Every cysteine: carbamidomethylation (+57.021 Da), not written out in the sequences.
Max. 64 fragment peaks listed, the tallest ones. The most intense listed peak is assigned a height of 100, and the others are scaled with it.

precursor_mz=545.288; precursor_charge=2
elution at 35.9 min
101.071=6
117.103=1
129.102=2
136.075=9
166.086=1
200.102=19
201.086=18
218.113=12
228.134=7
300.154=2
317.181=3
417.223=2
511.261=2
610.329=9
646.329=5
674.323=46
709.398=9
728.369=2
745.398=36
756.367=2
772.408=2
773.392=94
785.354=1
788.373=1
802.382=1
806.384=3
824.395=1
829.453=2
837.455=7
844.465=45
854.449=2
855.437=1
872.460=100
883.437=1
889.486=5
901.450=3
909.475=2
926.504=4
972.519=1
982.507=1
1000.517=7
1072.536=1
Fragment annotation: Q immonium = 101.071; Y immonium = 136.075; y2-H2O+ = 200.102; y2-NH3+ = 201.086; y2+ = 218.113; int. VQ = 228.134; y3-NH3+ = 300.154; y3+ = 317.181; b3+ = 417.223; int. PRQE = 511.261; int. PRQEV = 610.329; a5+ = 646.329; b5+ = 674.323; int. PRQEVV = 709.398; a6+ = 745.398; b6-NH3+ = 756.367; b6+ = 773.392; y7+ = 829.453; a7+ = 844.465; b7-H2O+ = 854.449; b7-NH3+ = 855.437; b7+ = 872.460; y8-NH3+ = 909.475; y8+ = 926.504; a8+ = 972.519; b8-H2O+ = 982.507; b8+ = 1000.517
Candidate peptides: {"YPRQEVVQA": "99%"}
Chemical formula: C48H76N14O15
Protein match: V-type proton ATPase 116 kDa subunit a 3 (TCIRG1, Q13488)
Protein positions: 626-634
Neutral mass: 1088.561 Da
Residues whose order the peaks leave open: Q4-E5

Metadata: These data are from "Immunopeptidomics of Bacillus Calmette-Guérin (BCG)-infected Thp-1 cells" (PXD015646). Recorded for this sample: organism: Homo sapiens infected with Mycobacterium bovis BCG; strain: THP-1; material: macrophage-like cells (PMA-differentiated); treatment: infection with BCG-GFP; extract: HLA class I-bound peptides (W6/32 immunoprecipitation); fraction: pooled odd HPLC fractions. There was no protease digestion in this experiment. Spectrometer: Orbitrap Fusion Lumos.